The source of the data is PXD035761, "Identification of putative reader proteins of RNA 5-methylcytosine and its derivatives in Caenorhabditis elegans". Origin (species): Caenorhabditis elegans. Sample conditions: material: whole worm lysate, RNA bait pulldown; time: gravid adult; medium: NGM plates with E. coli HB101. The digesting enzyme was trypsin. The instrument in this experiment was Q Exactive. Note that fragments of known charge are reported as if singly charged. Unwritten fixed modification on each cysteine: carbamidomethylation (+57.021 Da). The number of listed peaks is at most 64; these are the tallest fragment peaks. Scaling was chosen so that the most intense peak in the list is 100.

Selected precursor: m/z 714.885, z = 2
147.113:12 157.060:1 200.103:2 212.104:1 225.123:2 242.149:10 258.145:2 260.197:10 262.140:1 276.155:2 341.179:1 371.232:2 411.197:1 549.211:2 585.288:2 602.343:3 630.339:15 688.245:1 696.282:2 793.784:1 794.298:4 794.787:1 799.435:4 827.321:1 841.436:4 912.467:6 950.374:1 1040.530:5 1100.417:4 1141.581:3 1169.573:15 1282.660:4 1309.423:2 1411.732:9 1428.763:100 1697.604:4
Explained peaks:
mz,ion
1428.763,precursor
1169.573,b(10)
630.339,b(5)
147.113,y(1)
260.197,y(2)
912.467,b(8)
1040.530,b(9)
799.435,y(7)
841.436,b(7)
1282.660,b(11)
1141.581,a(10)
602.343,a(5)
371.232,y(3)-H2O
585.288,b(10)++
411.197,internal PNAQ
Possible sequences:
1. RITCVPNAQELK: confident, 99%
Formula: C60H105N19O19S
Share of listed intensity explained: 77%
Backbone bonds with an ion: 6 of 11
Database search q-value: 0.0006
Protein match: Nucleolar GTP-binding protein 1 (nog-1, O44411)
Neutral mass: 1427.755 Da
Order not fixed by the main ion series: R1-V5, P6-N7